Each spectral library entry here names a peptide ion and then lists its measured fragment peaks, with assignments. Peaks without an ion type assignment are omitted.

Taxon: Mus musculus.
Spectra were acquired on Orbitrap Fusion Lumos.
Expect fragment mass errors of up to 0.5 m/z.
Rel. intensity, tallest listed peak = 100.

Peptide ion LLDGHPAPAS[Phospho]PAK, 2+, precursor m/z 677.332
- 147.02=26 = y1+
- 199.15=25 = a2+
- 218.10=12 = y2+
- 227.11=11 = b2+
- 315.19=31 = y3+
- 384.20=23 = y4-H3PO4+
- 429.28=7 = y9-H3PO4++
- 508.22=53 = a5+
- 515.34=15 = y11-H3PO4++
- 519.74=7 = b11-H3PO4++
- 536.22=41 = b5+
- 537.23=7 = b5+ isotope
- 552.20=70 = y6-H3PO4+
- 553.17=18 = y5+
- 623.26=13 = y7-H3PO4+
- 628.37=43 = precursor-H3PO4++
- 650.26=12 = y6+
- 704.33=15 = b7+
- 720.31=100 = y8-H3PO4+
- 818.27=19 = y8+
- 819.35=7 = y8+ isotope
- 941.43=16 = b10-H3PO4+
- 1029.38=12 = y11-H3PO4+
- 1030.31=7 = y11-H3PO4+ isotope
Assignment confidence: 99%